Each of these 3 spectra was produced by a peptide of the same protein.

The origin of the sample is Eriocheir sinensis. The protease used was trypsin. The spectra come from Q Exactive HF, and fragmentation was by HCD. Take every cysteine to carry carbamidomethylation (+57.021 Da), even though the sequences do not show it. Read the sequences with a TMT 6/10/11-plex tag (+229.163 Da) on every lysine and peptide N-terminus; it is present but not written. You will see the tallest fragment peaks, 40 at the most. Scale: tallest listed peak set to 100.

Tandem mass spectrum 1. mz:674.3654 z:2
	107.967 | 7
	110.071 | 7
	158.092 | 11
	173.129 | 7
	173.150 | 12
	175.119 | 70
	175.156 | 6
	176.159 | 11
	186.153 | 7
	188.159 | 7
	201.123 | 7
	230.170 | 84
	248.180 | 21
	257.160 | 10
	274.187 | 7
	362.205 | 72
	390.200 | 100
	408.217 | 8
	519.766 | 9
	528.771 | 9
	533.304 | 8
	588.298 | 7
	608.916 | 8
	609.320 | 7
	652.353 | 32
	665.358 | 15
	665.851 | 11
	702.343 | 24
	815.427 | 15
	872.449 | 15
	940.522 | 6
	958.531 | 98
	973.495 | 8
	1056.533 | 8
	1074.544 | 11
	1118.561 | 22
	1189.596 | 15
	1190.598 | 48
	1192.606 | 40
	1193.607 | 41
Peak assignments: 175.119 is y1, 274.187 is y2, 533.304 is y5, 958.531 is y9, 390.200 is b1, 588.298 is b3, 702.343 is b4, 815.427 is b5, 872.449 is b6, 973.495 is b7, 1074.544 is b8, 158.092 is y1-NH3, 257.160 is y2-NH3, 940.522 is y9-H2O, 1056.533 is b8-H2O, 362.205 is a1, 665.358 is precursor-H2O^2, 665.851 is precursor-NH3^2, 173.129 is int(TV-CO), 201.123 is int(TV), 230.170 is cleaved tag
Rank 1: CPTNLGTTVR, 0.99

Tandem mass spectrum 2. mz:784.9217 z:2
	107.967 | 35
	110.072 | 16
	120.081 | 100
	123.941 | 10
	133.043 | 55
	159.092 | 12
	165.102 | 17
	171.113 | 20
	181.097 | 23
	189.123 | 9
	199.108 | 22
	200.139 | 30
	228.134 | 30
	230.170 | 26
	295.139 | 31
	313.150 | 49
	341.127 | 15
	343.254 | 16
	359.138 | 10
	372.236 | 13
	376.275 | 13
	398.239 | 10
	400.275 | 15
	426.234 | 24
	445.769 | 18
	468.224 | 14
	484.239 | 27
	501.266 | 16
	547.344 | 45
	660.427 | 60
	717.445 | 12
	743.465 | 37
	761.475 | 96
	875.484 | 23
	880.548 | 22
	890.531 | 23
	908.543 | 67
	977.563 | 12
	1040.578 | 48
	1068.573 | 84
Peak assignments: 189.123 is y2, 501.266 is y5, 343.254 is b1, 400.275 is b2, 547.344 is b3, 660.427 is b4, 761.475 is b5, 908.543 is b6, 1068.573 is b7, 171.113 is y2-H2O, 484.239 is y5-NH3, 743.465 is b5-H2O, 890.531 is b6-H2O, 880.548 is a6, 1040.578 is a7, 181.097 is int(PT-H2O), 199.108 is int(PT), 200.139 is int(NL-CO), 228.134 is int(NL), 295.139 is int(PTN-H2O), 313.150 is int(PTN), 341.127 is int(CPT-H2O), 359.138 is int(CPT), 426.234 is int(PTNL), 120.081 is F immonium, 133.043 is C(cam) immonium, 230.170 is cleaved tag
Rank 1: LGFLTFCPTNLG, 0.99

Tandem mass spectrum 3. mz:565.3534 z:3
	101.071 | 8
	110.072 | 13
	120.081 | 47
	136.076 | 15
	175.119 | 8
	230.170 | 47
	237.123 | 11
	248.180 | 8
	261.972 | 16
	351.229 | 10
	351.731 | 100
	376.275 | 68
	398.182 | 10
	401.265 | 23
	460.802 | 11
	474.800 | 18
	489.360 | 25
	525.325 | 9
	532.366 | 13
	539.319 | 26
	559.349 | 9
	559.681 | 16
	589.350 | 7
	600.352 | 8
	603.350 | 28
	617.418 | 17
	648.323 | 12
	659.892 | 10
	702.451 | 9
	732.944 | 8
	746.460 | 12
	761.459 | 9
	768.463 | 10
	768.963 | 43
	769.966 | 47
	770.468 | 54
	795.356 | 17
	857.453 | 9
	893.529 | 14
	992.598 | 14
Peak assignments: 376.275 is y1, 489.360 is y2, 617.418 is y3, 746.460 is y4, 893.529 is y5, 992.598 is y6, 702.451 is b2, 351.731 is b2^2, 401.265 is b3^2, 474.800 is b4^2, 539.319 is b5^2, 603.350 is b6^2, 659.892 is b7^2, 559.349 is precursor-H2O^3, 559.681 is precursor-NH3^3, 101.071 is Q immonium, 120.081 is F immonium, 230.170 is cleaved tag
Rank 1: KDVFEQLK, 0.99

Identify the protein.
Arginine kinase (Q9NH48).

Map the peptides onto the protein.
KDVFEQLK (33-40), LGFLTFCPTNLG (265-276), CPTNLGTTVR (271-280).

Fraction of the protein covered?
Covered residues: 24/357 (7%).